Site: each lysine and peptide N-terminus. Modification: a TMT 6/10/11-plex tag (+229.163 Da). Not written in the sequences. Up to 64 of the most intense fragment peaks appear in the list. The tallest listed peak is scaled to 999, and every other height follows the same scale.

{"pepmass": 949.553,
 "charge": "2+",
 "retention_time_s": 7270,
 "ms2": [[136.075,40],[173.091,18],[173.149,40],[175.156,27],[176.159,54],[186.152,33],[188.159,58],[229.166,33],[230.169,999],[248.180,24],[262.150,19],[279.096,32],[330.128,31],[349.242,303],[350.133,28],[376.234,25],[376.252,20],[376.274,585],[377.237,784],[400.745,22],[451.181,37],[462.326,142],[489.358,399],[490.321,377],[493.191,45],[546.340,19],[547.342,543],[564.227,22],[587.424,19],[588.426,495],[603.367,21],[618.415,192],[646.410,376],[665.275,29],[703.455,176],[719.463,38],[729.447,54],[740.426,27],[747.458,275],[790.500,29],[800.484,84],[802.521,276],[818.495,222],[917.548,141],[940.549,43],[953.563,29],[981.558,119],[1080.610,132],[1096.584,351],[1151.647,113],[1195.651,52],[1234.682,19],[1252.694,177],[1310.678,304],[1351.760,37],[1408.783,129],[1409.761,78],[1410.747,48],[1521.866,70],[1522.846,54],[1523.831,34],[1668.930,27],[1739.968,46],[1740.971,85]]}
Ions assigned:
m/z 376.274: y1+
m/z 489.358: y2+
m/z 588.426: y3+
m/z 703.455: y4+
m/z 802.521: y5+
m/z 917.548: y6+
m/z 1080.610: y7+
m/z 1151.647: y8+
m/z 1252.694: y9+
m/z 1351.760: y10+
m/z 1408.783: y11+
m/z 1521.866: y12+
m/z 377.237: b1+
m/z 490.321: b2+
m/z 547.342: b3+
m/z 646.410: b4+
m/z 747.458: b5+
m/z 818.495: b6+
m/z 981.558: b7+
m/z 1096.584: b8+
m/z 1195.651: b9+
m/z 1310.678: b10+
m/z 1234.682: y9-H2O+
m/z 729.447: b5-H2O+
m/z 800.484: b6-H2O+
m/z 349.242: a1+
m/z 462.326: a2+
m/z 618.415: a4+
m/z 719.463: a5+
m/z 790.500: a6+
m/z 953.563: a7+
m/z 940.549: prec-H2O++
m/z 173.091: internal TA
m/z 279.096: internal YD
m/z 330.128: internal DVD
m/z 350.133: internal AYD
m/z 451.181: internal TAYD
m/z 493.191: internal YDVD
m/z 136.075: immonium Y
m/z 230.169: cleaved tag
Best candidate: FIGVTAYDVDVLK, probability 99%
Modifications: only the fixed ones
Elemental formula: C84[13C]8H146N16[15N]2O24
Theoretical neutral mass: 1897.0966 Da
Cleavages seen: 12 of 12
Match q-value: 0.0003
Measured neutral mass: 1897.091 Da

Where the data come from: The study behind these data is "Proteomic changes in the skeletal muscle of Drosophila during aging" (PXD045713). The biological source of the sample is Drosophila melanogaster. Sample details: run type: fraction series; strain: w1118; material: thorax (skeletal muscle), male; mixed conditions: age 1 week and 8 weeks; fraction: 4. Enzyme: trypsin. The measurements used Orbitrap Fusion as the mass spectrometer and HCD for fragmentation.